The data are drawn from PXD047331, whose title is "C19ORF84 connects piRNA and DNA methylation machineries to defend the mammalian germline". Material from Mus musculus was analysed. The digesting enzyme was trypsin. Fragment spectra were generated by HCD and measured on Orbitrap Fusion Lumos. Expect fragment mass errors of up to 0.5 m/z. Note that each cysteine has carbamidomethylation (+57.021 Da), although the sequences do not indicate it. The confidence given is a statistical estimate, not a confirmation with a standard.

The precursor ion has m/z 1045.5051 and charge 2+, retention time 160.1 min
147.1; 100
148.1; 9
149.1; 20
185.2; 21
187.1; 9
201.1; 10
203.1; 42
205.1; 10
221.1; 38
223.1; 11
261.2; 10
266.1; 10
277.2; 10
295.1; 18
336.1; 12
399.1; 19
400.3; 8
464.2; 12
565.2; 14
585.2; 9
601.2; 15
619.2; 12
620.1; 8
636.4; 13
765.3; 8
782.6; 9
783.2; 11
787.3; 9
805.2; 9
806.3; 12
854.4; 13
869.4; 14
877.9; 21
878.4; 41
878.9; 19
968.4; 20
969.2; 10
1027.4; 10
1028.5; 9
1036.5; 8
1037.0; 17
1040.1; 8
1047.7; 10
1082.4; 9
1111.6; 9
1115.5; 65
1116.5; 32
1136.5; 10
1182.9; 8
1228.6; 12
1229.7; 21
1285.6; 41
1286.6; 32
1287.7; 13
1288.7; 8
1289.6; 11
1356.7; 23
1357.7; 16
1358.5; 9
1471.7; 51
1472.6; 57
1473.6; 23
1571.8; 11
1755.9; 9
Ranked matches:
#1 GYDPSVN(deam)AGIFNAFATAAFR 90%
Modifications: deamidation on N7
Error: +2.5 ppm
Share of listed intensity explained: 54%
Bonds covered: 13 of 19
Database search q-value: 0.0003
Protein: Peroxidasin homolog (Pxdn, Q3UQ28)
Position in protein: 1049-1068
Order not shown by the fragments: G1-Y2, P4-V6, A17-R20
Matched peaks:
203.1 b2-H2O
221.1 b2
336.1 b3
464.2 y4
565.2 y5
601.2 b6-H2O
619.2 b6
636.4 y6
765.3 y7-H2O
783.2 y7
787.3 b8-H2O
805.2 b8
854.4 y8
878.4 y17²⁺
968.4 y9
969.2 y9 13C
1036.5 precursor-H2O²⁺
1115.5 y10
1116.5 y10 13C
1228.6 y11
1285.6 y12
1286.6 y12 13C
1289.6 b13-H2O
1356.7 y13
1357.7 y13 13C
1471.7 y14
1472.6 y14 13C